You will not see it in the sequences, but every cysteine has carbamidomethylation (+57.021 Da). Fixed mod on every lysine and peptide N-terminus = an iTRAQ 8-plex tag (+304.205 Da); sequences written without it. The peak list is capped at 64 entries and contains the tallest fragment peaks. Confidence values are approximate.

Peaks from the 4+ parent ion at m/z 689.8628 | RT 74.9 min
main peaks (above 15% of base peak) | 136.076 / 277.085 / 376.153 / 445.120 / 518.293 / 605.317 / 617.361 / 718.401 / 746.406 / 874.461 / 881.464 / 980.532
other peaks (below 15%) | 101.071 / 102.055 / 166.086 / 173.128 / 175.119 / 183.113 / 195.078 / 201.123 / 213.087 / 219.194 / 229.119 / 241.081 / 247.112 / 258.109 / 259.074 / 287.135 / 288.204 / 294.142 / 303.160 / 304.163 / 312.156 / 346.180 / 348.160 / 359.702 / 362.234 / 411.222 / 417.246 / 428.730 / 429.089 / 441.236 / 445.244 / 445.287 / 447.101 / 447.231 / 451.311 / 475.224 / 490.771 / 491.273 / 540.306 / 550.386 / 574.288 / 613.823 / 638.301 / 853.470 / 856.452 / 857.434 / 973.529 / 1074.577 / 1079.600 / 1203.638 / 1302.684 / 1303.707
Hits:
1) GENLYVVM[+15.9949]EVVETVQEVTLER: 99%
Modified residues: oxidation on M8
Formula: C113[13C]7H198N29[15N]O41S
Calculated mass: 2755.4257 Da
Precursor mass error: -1.3 ppm
Matched intensity: 66%
Observed mass: 2755.422 Da
Interpreted peaks: {"Q immonium": 101.071, "E immonium": 102.055, "Y immonium": 136.076, "internal-TV-CO": 173.128, "y(1)": 175.119, "internal-TV-H2O": 183.113, "internal-TV": 201.123, "internal-EV": 229.119, "internal-VM[+15.9949]": 247.112, "internal-QE": 258.109, "internal-M[+15.9949]E-H2O": 259.074, "internal-M[+15.9949]E": 277.085, "y(2)-NH3": 287.135, "y(2)": 304.163, "internal-VVM[+15.9949]": 346.180, "b(1)": 362.234, "internal-VM[+15.9949]E": 376.153, "y(3)": 417.246, "y(7)-H2O²⁺": 428.730, "internal-VVM[+15.9949]E": 475.224, "b(2)": 491.273, "y(4)": 518.293, "b(3)": 605.317, "y(5)": 617.361, "b(4)": 718.401, "y(6)": 746.406, "a(5)": 853.470, "y(7)-H2O": 856.452, "y(7)-NH3": 857.434, "y(7)": 874.461, "b(5)": 881.464, "y(8)": 973.529, "b(6)": 980.532, "y(9)": 1074.577, "b(7)": 1079.600, "y(11)": 1302.684, "y(11) 13C": 1303.707}

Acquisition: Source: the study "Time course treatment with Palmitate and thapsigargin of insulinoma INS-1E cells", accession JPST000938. Species sampled: Rattus rattus. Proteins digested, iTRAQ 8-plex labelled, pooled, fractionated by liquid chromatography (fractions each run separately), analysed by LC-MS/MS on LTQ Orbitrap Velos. Proteins were cut into peptides with trypsin. Data were collected with HCD fragmentation on LTQ Orbitrap Velos.